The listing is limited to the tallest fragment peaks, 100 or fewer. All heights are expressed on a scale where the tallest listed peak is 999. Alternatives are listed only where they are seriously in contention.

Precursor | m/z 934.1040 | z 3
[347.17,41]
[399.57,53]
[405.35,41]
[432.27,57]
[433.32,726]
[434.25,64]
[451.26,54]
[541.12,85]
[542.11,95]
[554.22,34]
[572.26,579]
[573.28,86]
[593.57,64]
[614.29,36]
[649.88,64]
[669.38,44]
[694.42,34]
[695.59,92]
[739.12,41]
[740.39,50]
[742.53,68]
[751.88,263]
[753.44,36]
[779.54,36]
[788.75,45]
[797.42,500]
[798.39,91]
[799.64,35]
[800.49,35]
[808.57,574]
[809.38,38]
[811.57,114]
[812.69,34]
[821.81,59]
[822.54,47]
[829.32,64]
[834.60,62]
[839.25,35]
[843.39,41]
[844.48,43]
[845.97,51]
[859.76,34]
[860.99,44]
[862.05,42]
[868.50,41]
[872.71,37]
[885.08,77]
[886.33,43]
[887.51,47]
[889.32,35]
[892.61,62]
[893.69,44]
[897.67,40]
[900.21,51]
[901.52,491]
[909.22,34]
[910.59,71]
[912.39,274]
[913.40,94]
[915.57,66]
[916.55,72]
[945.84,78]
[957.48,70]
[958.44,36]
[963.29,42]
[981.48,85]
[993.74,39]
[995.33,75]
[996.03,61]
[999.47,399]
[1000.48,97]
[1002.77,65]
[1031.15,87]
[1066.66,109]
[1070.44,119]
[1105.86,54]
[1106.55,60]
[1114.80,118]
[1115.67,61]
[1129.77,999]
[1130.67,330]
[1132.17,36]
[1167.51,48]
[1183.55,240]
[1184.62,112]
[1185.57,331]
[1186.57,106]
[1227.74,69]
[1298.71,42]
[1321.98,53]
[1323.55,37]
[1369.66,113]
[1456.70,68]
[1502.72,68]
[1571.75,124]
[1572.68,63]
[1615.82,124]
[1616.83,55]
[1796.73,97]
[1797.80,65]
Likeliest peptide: [TMTpro]-QPPDSGPMC[Carbamidomethyl]DLLWSDPQPQN[Deamidated]GR
Assignment confidence: highly likely
Other possibilities: -
Elemental formula: C113[13C]7H183N31[15N]2O40S2 | Calculated mass: 2799.2917 Da | Precursor error: -0.5 ppm | Share of listed intensity explained: 51% | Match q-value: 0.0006 | Protein's organism: Homo sapiens | Stretches of unproven order: P2-D4, S5-D10, P16-Q17, P18-Q19, N20-R22
Labelled peaks:
y3	347.17
a1	405.35
b1	433.32
b1 M+1	434.25
y5	572.26
y5 M+1	573.28
y11 2+	649.88
b10 2+	695.59
b4	742.53
b11 2+	751.88
y7	797.42
y7 M+1	798.39
b12 2+	808.57
b5-H2O	811.57
b5-H2O M+1	812.69
b6-H2O	868.50
b13 2+	901.52
y8	912.39
y8 M+1	913.40
y9-H2O	981.48
y9	999.47
y9 M+1	1000.48
y10-H2O	1167.51
y10	1185.57
y10 M+1	1186.57
b19 2+	1227.74
y11	1298.71
b11	1502.72
b12	1615.82
b12 M+1	1616.83

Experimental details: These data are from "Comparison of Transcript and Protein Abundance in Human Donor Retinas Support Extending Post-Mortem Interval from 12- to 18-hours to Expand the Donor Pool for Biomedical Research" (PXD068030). Organism of origin: Homo sapiens. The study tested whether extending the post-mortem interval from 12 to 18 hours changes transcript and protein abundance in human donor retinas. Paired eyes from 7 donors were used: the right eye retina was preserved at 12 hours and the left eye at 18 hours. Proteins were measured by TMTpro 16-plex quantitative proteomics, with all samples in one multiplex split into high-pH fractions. Sample details: material: retina (macular punch inferior to fovea); mixed in multiplex: post-mortem interval 12 h and 18 h, 7 donors; fraction: high pH fraction 21% acetonitrile. The proteins were cleaved with trypsin. The peptide ions were fragmented by CID; the mass spectrometer was Orbitrap Eclipse. The fragment scans are low resolution (about ±0.5 m/z).